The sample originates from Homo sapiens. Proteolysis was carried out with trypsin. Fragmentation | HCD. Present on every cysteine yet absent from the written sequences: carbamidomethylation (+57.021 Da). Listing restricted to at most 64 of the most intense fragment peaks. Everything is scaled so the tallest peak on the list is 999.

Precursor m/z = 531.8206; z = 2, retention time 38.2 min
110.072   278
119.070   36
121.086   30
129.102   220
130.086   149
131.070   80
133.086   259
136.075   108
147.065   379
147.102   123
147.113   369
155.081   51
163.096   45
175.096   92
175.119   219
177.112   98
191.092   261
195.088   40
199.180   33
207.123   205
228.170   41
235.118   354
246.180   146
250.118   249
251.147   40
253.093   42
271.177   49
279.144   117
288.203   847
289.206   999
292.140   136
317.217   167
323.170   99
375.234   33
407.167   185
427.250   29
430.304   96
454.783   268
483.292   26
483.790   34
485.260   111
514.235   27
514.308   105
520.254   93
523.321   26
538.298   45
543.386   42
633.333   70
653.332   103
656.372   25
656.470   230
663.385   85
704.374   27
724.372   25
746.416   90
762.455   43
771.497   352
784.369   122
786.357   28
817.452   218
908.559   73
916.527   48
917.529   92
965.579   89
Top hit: PGHDLLLAVK, probability 99%
Modifications: none
Elemental formula: C49H83N13O13
Precursor mass error: +3.1 ppm
Share of listed intensity explained: 37%
Measured neutral mass: 1061.627 Da
Fragment annotation: 110.072 Imm-H; 129.102 y(1)-H2O; 130.086 y(1)-NH3; 147.113 y(1); 155.081 b(2); 228.170 y(2)-H2O; 246.180 y(2); 292.140 b(3); 317.217 y(3); 407.167 b(4); 430.304 y(4); 454.783 y(8)++; 483.292 y(9)++; 520.254 b(5); 543.386 y(5); 633.333 b(6); 656.470 y(6); 746.416 b(7); 771.497 y(7); 817.452 b(8); 908.559 y(8); 916.527 b(9); 965.579 y(9)